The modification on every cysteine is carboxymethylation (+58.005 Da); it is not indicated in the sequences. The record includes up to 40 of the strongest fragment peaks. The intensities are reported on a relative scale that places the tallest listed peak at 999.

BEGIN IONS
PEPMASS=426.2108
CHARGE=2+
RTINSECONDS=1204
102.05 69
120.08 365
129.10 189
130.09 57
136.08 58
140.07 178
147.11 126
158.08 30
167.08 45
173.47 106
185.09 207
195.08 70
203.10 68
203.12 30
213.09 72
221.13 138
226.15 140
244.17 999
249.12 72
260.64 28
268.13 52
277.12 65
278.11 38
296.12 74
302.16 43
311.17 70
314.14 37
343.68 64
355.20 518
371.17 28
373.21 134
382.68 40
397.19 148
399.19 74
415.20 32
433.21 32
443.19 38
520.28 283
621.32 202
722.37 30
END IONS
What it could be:
* ETTFEPK (confidence 99%)
Molecular formula: C38H58N8O14 | Intensity explained: 73% | Backbone bonds with an ion: 6 of 6 | Precursor neutral mass: 850.407 Da | Order not shown by the fragments: none
Identified fragments: 244.17 [y2], 355.20 [y3-H2O], 120.08 [F immonium], 520.28 [y4], 621.32 [y5], 129.10 [y1-H2O], 226.15 [y2-H2O], 221.13 [TF-CO internal], 373.21 [y3], 147.11 [y1], 213.09 [b2-H2O], 249.12 [TF internal], 311.17 [y5 2+], 102.05 [a1], 203.10 [a2], 277.12 [FE internal], 130.09 [y1-NH3], 302.16 [y5-H2O 2+], 314.14 [b3-H2O], 722.37 [y6], 260.64 [y4 2+]

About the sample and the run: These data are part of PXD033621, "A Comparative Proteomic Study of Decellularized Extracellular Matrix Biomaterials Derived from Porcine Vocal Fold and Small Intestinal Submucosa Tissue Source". The analysed material came from Sus scrofa. The sample: material: vocal fold; treatment: native (not decellularized). Proteins were cut into peptides with trypsin. Measurements were performed with Orbitrap Fusion as the instrument.